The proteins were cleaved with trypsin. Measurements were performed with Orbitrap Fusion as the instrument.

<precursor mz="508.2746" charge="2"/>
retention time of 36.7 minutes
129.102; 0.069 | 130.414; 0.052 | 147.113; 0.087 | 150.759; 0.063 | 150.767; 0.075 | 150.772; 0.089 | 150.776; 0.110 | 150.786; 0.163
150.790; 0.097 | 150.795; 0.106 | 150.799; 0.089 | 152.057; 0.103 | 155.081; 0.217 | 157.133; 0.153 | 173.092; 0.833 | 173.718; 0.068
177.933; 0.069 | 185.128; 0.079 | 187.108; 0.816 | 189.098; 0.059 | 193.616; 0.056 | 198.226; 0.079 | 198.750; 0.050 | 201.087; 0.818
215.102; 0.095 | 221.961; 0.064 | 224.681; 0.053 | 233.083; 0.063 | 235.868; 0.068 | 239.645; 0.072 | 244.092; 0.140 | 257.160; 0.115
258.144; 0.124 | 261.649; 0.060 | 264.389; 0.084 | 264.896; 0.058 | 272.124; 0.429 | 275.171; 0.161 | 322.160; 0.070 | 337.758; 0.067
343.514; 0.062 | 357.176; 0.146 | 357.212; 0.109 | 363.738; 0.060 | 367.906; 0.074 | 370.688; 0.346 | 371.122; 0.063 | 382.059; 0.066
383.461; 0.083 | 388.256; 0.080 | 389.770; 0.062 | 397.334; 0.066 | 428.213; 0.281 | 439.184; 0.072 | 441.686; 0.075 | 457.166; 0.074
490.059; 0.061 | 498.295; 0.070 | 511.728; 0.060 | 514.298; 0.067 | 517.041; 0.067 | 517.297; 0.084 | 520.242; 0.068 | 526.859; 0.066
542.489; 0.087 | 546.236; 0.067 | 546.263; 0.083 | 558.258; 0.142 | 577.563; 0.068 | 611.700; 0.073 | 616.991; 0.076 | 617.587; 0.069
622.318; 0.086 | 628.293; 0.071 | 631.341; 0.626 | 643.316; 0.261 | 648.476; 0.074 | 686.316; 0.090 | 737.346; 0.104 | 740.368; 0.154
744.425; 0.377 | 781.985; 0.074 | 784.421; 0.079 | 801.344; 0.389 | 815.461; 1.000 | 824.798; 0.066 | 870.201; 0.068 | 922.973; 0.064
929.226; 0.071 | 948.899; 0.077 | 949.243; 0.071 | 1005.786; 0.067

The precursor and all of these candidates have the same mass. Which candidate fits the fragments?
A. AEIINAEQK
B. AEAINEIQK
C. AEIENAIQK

Answer: B

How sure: almost certain, 99%
Explained peaks:
147.11  y1
275.17  y2
388.26  y3
517.30  y4
631.34  y5
744.43  y6
815.46  y7
201.09  b2
272.12  b3
628.29  b6
129.10  y1-H2O
257.16  y2-H2O
258.14  y2-NH3
173.09  a2
357.18  internal INE
428.21  internal EAIN